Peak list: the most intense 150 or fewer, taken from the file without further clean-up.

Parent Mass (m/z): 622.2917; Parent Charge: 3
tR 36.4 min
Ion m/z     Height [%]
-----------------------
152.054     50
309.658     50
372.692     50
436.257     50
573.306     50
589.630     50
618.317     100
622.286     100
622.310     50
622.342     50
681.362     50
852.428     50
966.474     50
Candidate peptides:
#1 LERPGGAGGGGGGGS[Phospho]PSTTGR (confidence 0.90)
Calculated mass: 1863.8225 Da
Precursor error: +16.5 ppm
Backbone bonds with an ion: 4 of 20
Protein: Spermatogenesis-associated protein 17 (CHLRE_11g482300v5, A0A2K3D8V0)
Protein positions: 242-262
Observed mass: 1863.853 Da
Peak assignments:
y6++	309.658
precursor-H3PO4+++	589.630
y6+	618.317
b7+	681.362
b10+	852.428
b12+	966.474

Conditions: The origin of the sample is Chlamydomonas reinhardtii. Proteins were cut into peptides with trypsin. MS instrument: TripleTOF 5600.